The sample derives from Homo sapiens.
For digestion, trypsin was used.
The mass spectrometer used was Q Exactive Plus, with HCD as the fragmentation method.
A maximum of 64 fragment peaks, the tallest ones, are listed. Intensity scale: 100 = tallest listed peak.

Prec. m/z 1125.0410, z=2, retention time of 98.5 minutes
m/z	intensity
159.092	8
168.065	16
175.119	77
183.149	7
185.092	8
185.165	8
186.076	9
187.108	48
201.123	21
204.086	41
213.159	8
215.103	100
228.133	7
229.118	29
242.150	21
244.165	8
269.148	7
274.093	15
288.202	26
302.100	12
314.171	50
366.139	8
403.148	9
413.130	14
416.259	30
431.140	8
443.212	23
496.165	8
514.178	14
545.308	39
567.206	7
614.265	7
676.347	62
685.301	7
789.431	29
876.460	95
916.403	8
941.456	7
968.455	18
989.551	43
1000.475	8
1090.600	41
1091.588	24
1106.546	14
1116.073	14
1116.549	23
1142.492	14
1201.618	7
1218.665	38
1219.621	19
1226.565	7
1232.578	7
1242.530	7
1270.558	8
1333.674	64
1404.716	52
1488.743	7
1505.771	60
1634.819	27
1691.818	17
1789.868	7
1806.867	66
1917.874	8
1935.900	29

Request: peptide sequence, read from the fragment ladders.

A precursor at m/z 1125.0410 with charge 2+ means a neutral mass of 2248.067 Da.

We read the y series from the C-terminus, starting from water plus a proton (19.018):
y1 175.119: +156.101 = R
y2 288.202: +113.083 = L/I
y3 416.259: +128.057 = Q
y4 545.308: +129.049 = E
y5 676.347: +131.039 = M
y6 789.431: +113.084 = L/I
y7 876.460: +87.029 = S
y8 989.551: +113.091 = L/I
y9 1090.600: +101.049 = T
y10 1218.665: +128.065 = Q
y11 1333.674: +115.009 = D
y12 1404.716: +71.042 = A
y13 1505.771: +101.055 = T
y14 1634.819: +129.048 = E
y16 1806.867: +172.048 = a gap that could be D + G
y17 1935.900: +129.033 = E
What is left from the last y ion to MH+: 313.17 = a gap, not read here

b series | from N-terminus | start H+ (1.007):
b2 215.103: +214.096 = a gap that could be D + V
b3 314.171: +99.068 = V
b4 443.212: +129.041 = E
b(n) 916.403: +473.191 = a gap, not read here

These singly charged ions give only part of the sequence: (214.096 Da)VE(172.048 Da)ETADQTLSLMEQLR. Mass does not tell L from I, so L stands for either.

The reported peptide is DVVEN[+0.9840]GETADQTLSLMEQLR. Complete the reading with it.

214.096 Da is DV, whose residues add up to 214.095.
172.048 Da is N[+0.9840]G, whose residues add up to 172.048.
The whole peptide comes to 2248.053 Da, against 2248.067 measured.

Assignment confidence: 0.99
Assigned peaks:
y1 175.119
y2 288.202
y3 416.259
y4 545.308
y5 676.347
y6 789.431
y7 876.460
y8 989.551
y9 1090.600
y10 1218.665
y11 1333.674
y12 1404.716
y13 1505.771
y14 1634.819
y15 1691.818
y16 1806.867
y17 1935.900
y17^2 968.455
b2 215.103
b3 314.171
b4 443.212
b9 916.403
y10-NH3 1201.618
y13-NH3 1488.743
y17-H2O 1917.874
b12-H2O 1242.530
a2 187.108
internal-LS 201.123
internal-VE 229.118
internal-QL 242.150
internal-EN[+0.9840]G 302.100
internal-N[+0.9840]GET 403.148
internal-EN[+0.9840]GE 431.140